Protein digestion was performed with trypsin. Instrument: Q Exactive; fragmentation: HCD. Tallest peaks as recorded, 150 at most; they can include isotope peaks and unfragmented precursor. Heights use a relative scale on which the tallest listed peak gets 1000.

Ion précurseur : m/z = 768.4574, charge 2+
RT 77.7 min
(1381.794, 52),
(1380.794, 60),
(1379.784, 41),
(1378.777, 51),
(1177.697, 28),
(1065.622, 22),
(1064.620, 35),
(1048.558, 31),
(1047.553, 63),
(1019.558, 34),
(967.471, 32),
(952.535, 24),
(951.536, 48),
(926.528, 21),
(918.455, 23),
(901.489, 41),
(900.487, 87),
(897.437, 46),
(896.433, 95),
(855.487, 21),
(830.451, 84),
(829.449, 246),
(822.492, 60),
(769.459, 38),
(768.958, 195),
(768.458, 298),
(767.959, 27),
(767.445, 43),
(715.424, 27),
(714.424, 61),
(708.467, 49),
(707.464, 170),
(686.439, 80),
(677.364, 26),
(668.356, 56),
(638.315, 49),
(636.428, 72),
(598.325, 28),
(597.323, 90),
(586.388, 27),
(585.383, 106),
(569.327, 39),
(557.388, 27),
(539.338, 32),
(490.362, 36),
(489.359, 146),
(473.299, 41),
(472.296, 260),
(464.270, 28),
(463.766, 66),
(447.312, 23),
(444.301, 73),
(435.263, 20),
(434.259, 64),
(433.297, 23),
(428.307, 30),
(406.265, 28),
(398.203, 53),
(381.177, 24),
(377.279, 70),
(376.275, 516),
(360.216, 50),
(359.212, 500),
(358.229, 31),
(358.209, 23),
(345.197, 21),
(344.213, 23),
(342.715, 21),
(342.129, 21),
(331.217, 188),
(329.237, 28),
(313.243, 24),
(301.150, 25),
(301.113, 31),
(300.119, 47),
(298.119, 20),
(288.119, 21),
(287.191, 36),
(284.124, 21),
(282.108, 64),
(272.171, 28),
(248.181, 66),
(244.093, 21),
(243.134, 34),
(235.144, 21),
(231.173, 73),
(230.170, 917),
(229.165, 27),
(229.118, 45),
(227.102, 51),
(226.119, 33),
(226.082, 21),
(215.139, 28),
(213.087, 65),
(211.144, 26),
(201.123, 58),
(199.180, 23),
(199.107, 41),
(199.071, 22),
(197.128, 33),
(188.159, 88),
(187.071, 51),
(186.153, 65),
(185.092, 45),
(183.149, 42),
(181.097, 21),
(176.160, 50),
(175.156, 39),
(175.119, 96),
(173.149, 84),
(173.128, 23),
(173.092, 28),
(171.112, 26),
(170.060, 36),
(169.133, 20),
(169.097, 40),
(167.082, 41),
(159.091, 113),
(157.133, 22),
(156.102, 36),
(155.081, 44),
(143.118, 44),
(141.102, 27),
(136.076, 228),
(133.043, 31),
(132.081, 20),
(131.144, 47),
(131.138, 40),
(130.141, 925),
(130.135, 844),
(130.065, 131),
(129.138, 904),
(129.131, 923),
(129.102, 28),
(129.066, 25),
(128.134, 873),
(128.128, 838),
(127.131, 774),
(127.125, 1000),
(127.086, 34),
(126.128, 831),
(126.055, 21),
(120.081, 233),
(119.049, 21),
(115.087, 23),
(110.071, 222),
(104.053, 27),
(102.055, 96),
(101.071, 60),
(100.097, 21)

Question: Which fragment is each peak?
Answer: reporter (127.125) | reporter (130.141) | reporter (129.131) | tag ion (230.170) | reporter (129.138) | reporter (128.134) | reporter (130.135) | reporter (128.128) | reporter (126.128) | reporter (127.131) | y1 (376.275) | b1 (359.212) | precursor²⁺ (768.458) | b2 (472.296) | b5 (829.449) | imm(F) (120.081) | precursor²⁺ M+1 (768.958) | a1 (331.217) | y4 (707.464) | y2 (489.359) | b3 (585.383) | imm(E) (102.055) | b6 (900.487) | b5 M+1 (830.451) | tag ion M+1 (231.173) | a2 (444.301) | y3 (636.428) | y1 M+1 (377.279) | b7 (1047.553) | b4 (714.424) | y5 (822.492) | b1 M+1 (360.216) | y4 M+1 (708.467) | y6 (951.536) | reporter (131.144) | b6 M+1 (901.489) | b2 M+1 (473.299) | reporter (131.138) | precursor²⁺ M+2 (769.459) | y2 M+1 (490.362) | y7 (1064.620) | a7 (1019.558) | b7 M+1 (1048.558) | y8 (1177.697) | b4 M+1 (715.424) | a3 (557.388) | b3 M+1 (586.388) | y6 M+1 (952.535) | y7 M+1 (1065.622)

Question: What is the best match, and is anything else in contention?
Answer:
1. [TMT6plex]-ELLEDAFLK[TMT6plex] (99%)

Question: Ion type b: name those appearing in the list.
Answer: b1, b2, b3, b4, b5, b6 and b7.

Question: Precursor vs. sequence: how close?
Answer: Compared with the calculated m/z (768.4579), the error amounts to -0.6 ppm.

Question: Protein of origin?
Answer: Collagen alpha-1(VI) chain (COL6A1, P12109), residues 795 to 803.

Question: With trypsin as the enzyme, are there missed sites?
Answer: Count: 0.